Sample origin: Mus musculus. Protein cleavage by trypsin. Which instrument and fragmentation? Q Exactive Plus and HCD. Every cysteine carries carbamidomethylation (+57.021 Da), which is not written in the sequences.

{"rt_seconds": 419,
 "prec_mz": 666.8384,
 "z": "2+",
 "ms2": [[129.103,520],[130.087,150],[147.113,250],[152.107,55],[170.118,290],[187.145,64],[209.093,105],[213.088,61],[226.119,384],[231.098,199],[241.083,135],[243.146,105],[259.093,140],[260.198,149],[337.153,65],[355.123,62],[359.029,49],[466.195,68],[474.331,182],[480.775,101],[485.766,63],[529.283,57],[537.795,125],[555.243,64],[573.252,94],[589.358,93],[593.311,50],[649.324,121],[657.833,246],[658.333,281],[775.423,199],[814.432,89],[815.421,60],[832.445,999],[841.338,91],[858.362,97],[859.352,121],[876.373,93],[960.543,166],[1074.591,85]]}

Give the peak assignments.
147.113	y1 +K
260.198	y2 +L
474.331	y3 +K(+86.04)
589.358	y4 +D
775.423	y6 +GE
832.445	y7 +G
960.543	y8 +K
480.775	y8^2
1074.591	y9 +N
537.795	y9^2
259.093	b2 +EE
859.352	b8
129.103	y1-H2O
130.087	y1-NH3
814.432	y7-H2O
815.421	y7-NH3
529.283	y9-NH3^2
593.311	y10-H2O^2
241.083	b2-H2O
355.123	b3-H2O
841.338	b8-H2O
231.098	a2
657.833	parent-H2O^2
243.146	internal NK
658.333	parent-H2O^2 13C

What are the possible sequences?
EENKGGEDK(+86.04)LK (90%)

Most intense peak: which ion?
m/z 832.445 is identified as y7, representing the last 7 residues (GGEDKLK), charge 1+.

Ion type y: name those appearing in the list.
y1, y2, y3, y4, y6, y7, y8 and y9.